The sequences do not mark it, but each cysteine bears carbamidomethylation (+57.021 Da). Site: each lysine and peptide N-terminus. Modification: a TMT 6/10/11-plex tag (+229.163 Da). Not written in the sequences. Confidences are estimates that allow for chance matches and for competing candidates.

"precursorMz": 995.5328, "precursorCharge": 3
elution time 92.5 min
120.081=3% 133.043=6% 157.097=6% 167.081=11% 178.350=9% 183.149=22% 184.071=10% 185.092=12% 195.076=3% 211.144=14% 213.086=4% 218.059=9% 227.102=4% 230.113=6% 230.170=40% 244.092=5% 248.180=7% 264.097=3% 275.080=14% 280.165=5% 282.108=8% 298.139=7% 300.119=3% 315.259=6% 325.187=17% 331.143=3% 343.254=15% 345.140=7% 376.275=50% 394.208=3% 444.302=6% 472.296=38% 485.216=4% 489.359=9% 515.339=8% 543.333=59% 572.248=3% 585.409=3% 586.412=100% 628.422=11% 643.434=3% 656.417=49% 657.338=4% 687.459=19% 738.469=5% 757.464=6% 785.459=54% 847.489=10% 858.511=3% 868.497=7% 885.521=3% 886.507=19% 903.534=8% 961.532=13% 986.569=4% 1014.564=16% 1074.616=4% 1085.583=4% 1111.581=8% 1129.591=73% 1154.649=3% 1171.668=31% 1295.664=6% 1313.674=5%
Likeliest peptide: LEAIETQDPSLGCGLPLNCTPIK, probability 0.99
Chemical formula: C124[13C]8H220N30[15N]2O41S2
Calculated mass: 2983.5764 Da
Precursor error: +0.0 ppm
Explained intensity: 91%
Bonds covered: 17 of 22
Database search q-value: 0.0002
From protein: Histone chaperone ASF1B (ASF1B, Q9NVP2)
Residues: 160-182
Species: Homo sapiens
Order taken from the database: P9-S10, L11-L15
Identified fragments:
120.081=3%[unassigned] 133.043=6%[imm C(cam)] 157.097=6%[internal PS-CO] 167.081=11%[internal PS-H2O] 178.350=9%[unassigned] 183.149=22%[internal LP-CO] 184.071=10%[unassigned] 185.092=12%[internal PS] 195.076=3%[unassigned] 211.144=14%[internal LP] 213.086=4%[internal DP] 218.059=9%[internal GC] 227.102=4%[unassigned] 230.113=6%[internal TQ] 230.170=40%[intact tag] 244.092=5%[internal QD] 248.180=7%[unassigned] 264.097=3%[unassigned] 275.080=14%[internal NC] 280.165=5%[unassigned] 282.108=8%[internal DPS-H2O] 298.139=7%[unassigned] 300.119=3%[internal DPS] 315.259=6%[a1] 325.187=17%[internal PLN] 331.143=3%[internal LGC] 343.254=15%[b1] 345.140=7%[internal TQD] 376.275=50%[y1] 394.208=3%[unassigned] 444.302=6%[a2] 472.296=38%[b2] 485.216=4%[internal PLNC] 489.359=9%[y2] 515.339=8%[a3] 543.333=59%[b3] 572.248=3%[internal PSLGCG] 585.409=3%[unassigned] 586.412=100%[y3] 628.422=11%[a4] 643.434=3%[unassigned] 656.417=49%[b4] 657.338=4%[unassigned] 687.459=19%[y4] 738.469=5%[unassigned] 757.464=6%[a5] 785.459=54%[b5] 847.489=10%[y5] 858.511=3%[a6] 868.497=7%[b6-H2O] 885.521=3%[unassigned] 886.507=19%[b6] 903.534=8%[unassigned] 961.532=13%[y6] 986.569=4%[a7] 1014.564=16%[b7] 1074.616=4%[y7] 1085.583=4%[unassigned] 1111.581=8%[b8-H2O] 1129.591=73%[b8] 1154.649=3%[y8-NH3] 1171.668=31%[y8] 1295.664=6%[b10-H2O] 1313.674=5%[b10]

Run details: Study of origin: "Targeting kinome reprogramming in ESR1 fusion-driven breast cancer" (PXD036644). The study covers Homo sapiens and Mus musculus. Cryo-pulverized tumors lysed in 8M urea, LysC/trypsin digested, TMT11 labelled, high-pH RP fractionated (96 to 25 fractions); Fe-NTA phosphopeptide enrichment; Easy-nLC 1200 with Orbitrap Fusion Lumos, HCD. Enzyme used for proteolysis: trypsin. The technique used to fragment the peptides was HCD.